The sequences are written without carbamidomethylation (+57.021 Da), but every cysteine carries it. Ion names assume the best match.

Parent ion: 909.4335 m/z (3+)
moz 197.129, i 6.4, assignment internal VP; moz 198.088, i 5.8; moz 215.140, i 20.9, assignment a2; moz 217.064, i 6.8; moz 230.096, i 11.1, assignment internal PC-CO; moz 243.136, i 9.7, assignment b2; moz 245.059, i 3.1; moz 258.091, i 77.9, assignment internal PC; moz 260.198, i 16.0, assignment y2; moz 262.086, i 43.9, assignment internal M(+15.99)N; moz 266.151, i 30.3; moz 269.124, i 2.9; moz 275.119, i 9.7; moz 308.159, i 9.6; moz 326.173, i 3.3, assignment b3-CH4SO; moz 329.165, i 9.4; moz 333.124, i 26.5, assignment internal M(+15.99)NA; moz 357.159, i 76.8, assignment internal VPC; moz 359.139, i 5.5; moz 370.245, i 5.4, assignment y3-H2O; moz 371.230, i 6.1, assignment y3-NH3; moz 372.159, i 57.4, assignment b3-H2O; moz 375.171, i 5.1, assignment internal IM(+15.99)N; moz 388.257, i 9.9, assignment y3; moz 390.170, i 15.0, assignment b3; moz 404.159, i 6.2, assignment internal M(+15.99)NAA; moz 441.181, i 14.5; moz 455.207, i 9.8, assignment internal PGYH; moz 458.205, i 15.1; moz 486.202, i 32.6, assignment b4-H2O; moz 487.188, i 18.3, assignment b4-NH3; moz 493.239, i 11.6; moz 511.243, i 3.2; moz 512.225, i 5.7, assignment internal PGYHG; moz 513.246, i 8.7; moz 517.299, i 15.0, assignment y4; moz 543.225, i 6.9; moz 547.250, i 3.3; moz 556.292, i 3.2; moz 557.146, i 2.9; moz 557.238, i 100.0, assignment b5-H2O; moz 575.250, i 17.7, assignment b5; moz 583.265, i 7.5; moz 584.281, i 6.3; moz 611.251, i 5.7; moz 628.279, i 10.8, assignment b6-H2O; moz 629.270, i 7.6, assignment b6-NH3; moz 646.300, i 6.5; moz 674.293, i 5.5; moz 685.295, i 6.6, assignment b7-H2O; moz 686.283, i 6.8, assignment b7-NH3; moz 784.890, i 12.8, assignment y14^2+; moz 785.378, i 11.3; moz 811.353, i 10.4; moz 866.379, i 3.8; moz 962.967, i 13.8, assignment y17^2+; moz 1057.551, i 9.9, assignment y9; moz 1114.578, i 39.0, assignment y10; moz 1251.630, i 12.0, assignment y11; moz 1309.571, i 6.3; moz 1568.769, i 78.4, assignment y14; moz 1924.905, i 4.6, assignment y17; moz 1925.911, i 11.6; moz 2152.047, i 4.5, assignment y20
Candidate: EIM(+15.99)NAAGVPCVPGYHGPEQSVEQLK
Conf.: good
Elemental formula: C117H184N32O39S2
Error: -1.9 ppm
Matched intensity: 78%
Measured neutral mass: 2725.279 Da
Order not fixed by the main ion series: E1-I2, N4-A5, A6-V8, P9-V11, P12-Y14, P17-V21, L24-K25

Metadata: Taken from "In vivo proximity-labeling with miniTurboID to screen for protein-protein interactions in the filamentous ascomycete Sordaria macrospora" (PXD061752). organism=Sordaria macrospora. Experimental condition: material: mycelium, biotin affinity-enriched proteins; medium: Biomalt maize medium. The protease used was trypsin. Spectra were acquired on Q Exactive HF. The software merged each recognised isotope cluster into one peak at charge 1.